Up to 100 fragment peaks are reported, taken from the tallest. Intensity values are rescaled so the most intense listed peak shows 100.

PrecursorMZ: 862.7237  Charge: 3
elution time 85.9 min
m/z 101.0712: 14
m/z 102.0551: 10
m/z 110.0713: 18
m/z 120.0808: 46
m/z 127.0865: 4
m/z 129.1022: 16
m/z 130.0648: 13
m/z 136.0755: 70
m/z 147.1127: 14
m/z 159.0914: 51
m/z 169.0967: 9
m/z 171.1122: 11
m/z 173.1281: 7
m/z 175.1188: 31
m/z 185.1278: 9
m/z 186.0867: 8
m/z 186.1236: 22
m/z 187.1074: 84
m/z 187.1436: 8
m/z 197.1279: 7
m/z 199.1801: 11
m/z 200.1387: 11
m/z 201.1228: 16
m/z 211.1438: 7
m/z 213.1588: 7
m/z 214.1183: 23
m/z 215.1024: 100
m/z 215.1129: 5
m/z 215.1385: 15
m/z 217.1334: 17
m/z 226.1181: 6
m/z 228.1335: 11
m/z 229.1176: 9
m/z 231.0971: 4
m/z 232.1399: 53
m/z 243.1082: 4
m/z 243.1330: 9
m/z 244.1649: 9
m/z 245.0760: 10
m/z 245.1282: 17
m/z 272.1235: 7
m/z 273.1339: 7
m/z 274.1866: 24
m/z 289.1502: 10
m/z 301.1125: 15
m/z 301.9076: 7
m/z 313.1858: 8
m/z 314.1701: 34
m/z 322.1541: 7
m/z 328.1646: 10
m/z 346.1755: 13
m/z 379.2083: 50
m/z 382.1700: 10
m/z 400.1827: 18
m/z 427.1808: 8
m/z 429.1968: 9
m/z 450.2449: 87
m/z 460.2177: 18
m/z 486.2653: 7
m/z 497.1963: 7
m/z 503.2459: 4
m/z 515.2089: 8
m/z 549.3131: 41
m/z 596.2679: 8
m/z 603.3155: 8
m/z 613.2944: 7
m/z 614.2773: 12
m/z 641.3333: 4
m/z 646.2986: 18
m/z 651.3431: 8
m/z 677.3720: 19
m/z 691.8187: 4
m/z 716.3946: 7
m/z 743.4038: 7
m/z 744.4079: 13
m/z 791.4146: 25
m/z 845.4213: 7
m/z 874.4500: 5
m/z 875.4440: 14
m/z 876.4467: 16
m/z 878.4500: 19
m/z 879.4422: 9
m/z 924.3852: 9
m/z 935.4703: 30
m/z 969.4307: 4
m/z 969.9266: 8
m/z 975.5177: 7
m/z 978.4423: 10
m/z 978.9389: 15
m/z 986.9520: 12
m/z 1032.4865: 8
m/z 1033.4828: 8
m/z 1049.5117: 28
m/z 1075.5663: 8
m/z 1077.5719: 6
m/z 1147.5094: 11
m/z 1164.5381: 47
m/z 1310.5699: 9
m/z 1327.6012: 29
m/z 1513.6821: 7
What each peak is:
101.07	immonium Q
120.08	immonium F
136.08	immonium Y
159.09	immonium W
171.11	internal VA
175.12	y1
186.09	internal GQ
187.11	a2
200.14	internal QV-CO
215.10	b2
215.11	y2-NH3
217.13	internal PF-CO
226.12	internal QP
228.13	internal QV
232.14	y2
243.11	internal NQ
245.13	internal PF
272.12	internal VDG
301.11	internal DGQ
314.17	b3
328.16	internal PFT-H2O
346.18	internal PFT
379.21	y3
400.18	internal VDGQ
429.20	b4
450.24	y4
460.22	internal PFTN
549.31	y5
596.27	b6-H2O
614.28	b6
646.30	internal PFTNW
677.37	y6
791.41	y7
878.45	y8
935.47	y9
978.44	y17-NH3++
978.94	y17-NH3++ isotope
986.95	y17++
1032.49	y10-NH3
1033.48	y10-NH3 isotope
1049.51	y10
1147.51	y11-NH3
1164.54	y11
1310.57	y12-NH3
1327.60	y12
1513.68	y13
Proposed peptide: N[Deamidated]VVDGQPFTNWYDNGSNQVAFGR (prob. 95%)
Error: -3.0 ppm; Share of listed intensity explained: 69%; Bonds covered: 17 of 22

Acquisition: The biological material was derived from Homo sapiens. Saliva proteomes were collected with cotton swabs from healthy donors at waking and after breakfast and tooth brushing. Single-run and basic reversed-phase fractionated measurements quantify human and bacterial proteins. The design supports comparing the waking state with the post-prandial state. Sample conditions: material: saliva; clinical group: healthy; fraction: 8. Proteolytic enzyme: trypsin. Ions fragmented via HCD.